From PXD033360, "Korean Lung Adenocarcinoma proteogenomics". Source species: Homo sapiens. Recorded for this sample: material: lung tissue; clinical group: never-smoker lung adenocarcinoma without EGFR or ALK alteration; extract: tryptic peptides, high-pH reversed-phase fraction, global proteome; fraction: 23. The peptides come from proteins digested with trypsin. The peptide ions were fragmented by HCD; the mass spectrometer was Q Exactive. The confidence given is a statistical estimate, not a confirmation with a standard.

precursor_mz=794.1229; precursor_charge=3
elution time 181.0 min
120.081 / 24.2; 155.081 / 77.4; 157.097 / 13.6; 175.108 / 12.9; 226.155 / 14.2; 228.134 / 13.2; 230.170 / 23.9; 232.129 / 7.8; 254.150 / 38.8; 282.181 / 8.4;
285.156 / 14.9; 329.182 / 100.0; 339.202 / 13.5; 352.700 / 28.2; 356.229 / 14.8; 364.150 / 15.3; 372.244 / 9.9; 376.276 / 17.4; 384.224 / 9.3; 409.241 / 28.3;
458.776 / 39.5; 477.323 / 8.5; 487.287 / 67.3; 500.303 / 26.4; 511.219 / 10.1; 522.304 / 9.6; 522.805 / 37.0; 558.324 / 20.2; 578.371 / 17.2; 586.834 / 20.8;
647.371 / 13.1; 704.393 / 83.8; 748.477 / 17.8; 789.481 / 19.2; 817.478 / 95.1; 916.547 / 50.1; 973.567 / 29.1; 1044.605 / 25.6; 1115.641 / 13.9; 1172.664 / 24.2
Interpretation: [+229.1629]-AAQFGLVGAAGLGGLGVGGLGVPGVG [firm]
Calculated mass: 2379.3477 Da | Bond coverage: 13 of 25 | Protein match: Elastin (ELN, P15502) | Measured neutral mass: 2379.347 Da | Residues the ladder does not order: A1-A2, L12-V22, V25-G26
Labelled peaks: y2 at 175.108 | y3 at 232.129 | y4 at 329.182 | b2 at 372.244 | b3 at 500.303 | b4 at 647.371 | b5 at 704.393 | b6 at 817.478 | b7 at 916.547 | b8 at 973.567 | b9 at 1044.605 | b10 at 1115.641 | b11 at 1172.664 | y2-H2O at 157.097 | a6 at 789.481 | internal PG at 155.081 | internal VGA at 228.134 | internal GVP at 254.150 | internal GLGG at 285.156 | F immonium at 120.081 | cleaved tag at 230.170